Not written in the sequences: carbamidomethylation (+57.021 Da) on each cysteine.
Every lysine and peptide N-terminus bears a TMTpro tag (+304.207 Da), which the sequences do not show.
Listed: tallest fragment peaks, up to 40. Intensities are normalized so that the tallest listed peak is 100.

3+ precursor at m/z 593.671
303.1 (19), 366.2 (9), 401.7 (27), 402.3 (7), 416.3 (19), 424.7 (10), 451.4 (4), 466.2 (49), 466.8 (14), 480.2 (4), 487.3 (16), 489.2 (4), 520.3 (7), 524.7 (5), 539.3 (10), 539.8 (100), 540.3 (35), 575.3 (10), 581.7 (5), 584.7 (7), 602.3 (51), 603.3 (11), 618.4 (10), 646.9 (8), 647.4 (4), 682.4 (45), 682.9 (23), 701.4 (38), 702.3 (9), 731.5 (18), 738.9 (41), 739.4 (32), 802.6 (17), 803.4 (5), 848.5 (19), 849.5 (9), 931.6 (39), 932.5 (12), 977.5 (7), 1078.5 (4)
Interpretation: VVDIAEFVDALQR (99%)
Formula: C74[13C]7H132N18[15N]2O24
Theoretical neutral mass: 1777.9899 Da
Intensity explained: 78%
Bond coverage: 9 of 12
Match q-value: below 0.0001
Source protein: Putative two-component system response regulator (KY5_6055c, A0A291QI02)
Protein positions: 116-128
Precursor neutral mass: 1777.991 Da
Residues the ladder does not order: V1-D3, Q12-R13
Peak identities:
y2	303.1
b5²⁺	401.7
y3	416.3
y7²⁺	424.7
b6²⁺	466.2
y8-H2O²⁺	480.2
y4	487.3
y8²⁺	489.2
y9²⁺	524.7
b7²⁺	539.8
y5	602.3
y5+i	603.3
b3	618.4
b9²⁺	646.9
b10²⁺	682.4
y6	701.4
y6+i	702.3
b4	731.5
b11²⁺	738.9
b5	802.6
b5+i	803.4
y7	848.5
y7+i	849.5
b6	931.6
b6+i	932.5
y8	977.5
b7	1078.5

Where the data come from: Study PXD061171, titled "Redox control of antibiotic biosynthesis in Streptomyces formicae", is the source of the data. Sampled organism(s): Streptomyces formicae. Sample conditions: material: whole-cell biomass; medium: SFM agar; time: 5 days growth. Peptides were produced with trypsin as the protease. Mass spectrometer: Orbitrap Eclipse. Fragmentation method: CID. Fragment m/z values are accurate only to about 0.5.